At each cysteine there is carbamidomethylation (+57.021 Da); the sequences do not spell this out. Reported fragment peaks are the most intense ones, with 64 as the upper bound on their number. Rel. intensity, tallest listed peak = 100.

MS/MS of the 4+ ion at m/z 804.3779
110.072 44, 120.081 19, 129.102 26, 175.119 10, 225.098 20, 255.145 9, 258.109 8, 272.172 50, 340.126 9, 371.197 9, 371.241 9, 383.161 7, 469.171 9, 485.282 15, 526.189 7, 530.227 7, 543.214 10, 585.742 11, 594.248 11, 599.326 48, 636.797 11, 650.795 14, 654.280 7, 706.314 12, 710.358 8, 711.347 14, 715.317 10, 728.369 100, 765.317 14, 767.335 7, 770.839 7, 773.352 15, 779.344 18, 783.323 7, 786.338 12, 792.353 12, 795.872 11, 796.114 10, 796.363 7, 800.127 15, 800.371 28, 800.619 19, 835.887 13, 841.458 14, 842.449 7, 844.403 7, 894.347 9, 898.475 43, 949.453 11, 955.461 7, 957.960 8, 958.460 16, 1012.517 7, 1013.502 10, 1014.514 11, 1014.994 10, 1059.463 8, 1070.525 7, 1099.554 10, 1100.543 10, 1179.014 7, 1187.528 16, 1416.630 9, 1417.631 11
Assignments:
175.119 → y1
272.172 → y2
371.241 → y3
485.282 → y4
599.326 → y5
728.369 → y6
841.458 → y7
898.475 → y8
1012.517 → y9
1099.554 → y10
1416.630 → y13
957.960 → y17^2
1014.514 → y18^2
225.098 → b2
340.126 → b3
469.171 → b4
526.189 → b5
654.280 → b6
783.323 → b7
530.227 → b9^2
594.248 → b10^2
650.795 → b11^2
715.317 → b12^2
779.344 → b13^2
835.887 → b14^2
1187.528 → b21^2
255.145 → y2-NH3
710.358 → y6-H2O
711.347 → y6-NH3
949.453 → y17-NH3^2
765.317 → b7-H2O
383.161 → b7-H2O^2
585.742 → b10-NH3^2
706.314 → b12-H2O^2
770.839 → b13-NH3^2
1179.014 → b21-NH3^2
800.127 → precursor-NH3^4
258.109 → internal EQ
110.072 → imm(H)
120.081 → imm(F)
800.371 → precursor-NH3^4+i
800.619 → precursor-NH3^4+2i
958.460 → y17^2+i
1417.631 → y13+i
Proposed sequence: HSDEGKEFEQIEQLKSDDSNGIENNVPR
Match probability: 99%
Backbone bonds with an ion: 23 of 27
Neutral mass: 3213.482 Da
Residues whose order the peaks leave open: H1-S2, F8-E9, S16-D18

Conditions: Recorded for this sample: run type: standard. Note that fragmentation was by HCD. Material: synthetic peptides.